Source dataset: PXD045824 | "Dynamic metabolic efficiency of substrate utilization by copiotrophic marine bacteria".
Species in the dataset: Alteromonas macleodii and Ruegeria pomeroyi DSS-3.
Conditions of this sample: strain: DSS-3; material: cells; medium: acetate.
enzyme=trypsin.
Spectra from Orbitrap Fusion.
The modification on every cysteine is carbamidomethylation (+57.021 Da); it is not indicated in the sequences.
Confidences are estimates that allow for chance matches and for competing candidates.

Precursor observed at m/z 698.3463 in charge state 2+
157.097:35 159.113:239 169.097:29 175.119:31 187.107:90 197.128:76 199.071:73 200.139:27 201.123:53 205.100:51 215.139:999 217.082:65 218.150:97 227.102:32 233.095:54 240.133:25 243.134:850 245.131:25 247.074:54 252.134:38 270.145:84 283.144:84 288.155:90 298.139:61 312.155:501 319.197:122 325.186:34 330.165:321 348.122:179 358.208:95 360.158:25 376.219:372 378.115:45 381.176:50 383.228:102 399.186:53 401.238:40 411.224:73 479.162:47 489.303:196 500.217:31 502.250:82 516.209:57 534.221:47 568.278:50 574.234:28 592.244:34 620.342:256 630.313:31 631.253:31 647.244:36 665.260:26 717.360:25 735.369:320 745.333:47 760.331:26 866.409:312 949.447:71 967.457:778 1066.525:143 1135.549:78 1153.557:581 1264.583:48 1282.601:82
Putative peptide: LESVTMDMLGTAK (very high, 99%)
Formula: C58H102N14O21S2 | Calculated mass: 1394.6785 Da | Backbone bonds with an ion: 11 of 12 | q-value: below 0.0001 | Order not shown by the fragments: A12-K13
Fragment matches: {"215.139": "a2", "243.134": "b2", "967.457": "y9", "1153.557": "y11", "312.155": "b3-H2O", "376.219": "y4", "330.165": "b3", "735.369": "y7", "866.409": "y8", "620.342": "y6", "159.113": "int(SV-CO)", "489.303": "y5", "348.122": "int(TMD)", "1066.525": "y10", "319.197": "y3", "218.150": "y2", "358.208": "y4-H2O", "187.107": "int(SV)", "288.155": "int(SVT)", "270.145": "int(SVT-H2O)", "1282.601": "y12", "1135.549": "y11-H2O", "411.224": "b4-H2O", "199.071": "int(ES-H2O)", "949.447": "y9-H2O", "217.082": "int(ES)", "247.074": "int(MD)", "233.095": "int(TM)", "201.123": "y2-NH3", "205.100": "int(TM-CO)", "568.278": "y11-H2O^2", "1264.583": "y12-H2O", "479.162": "int(TMDM)", "378.115": "int(MDM)", "169.097": "int(SV-H2O)", "200.139": "y2-H2O", "717.360": "y7-H2O", "360.158": "int(DML)", "245.131": "int(ML)"}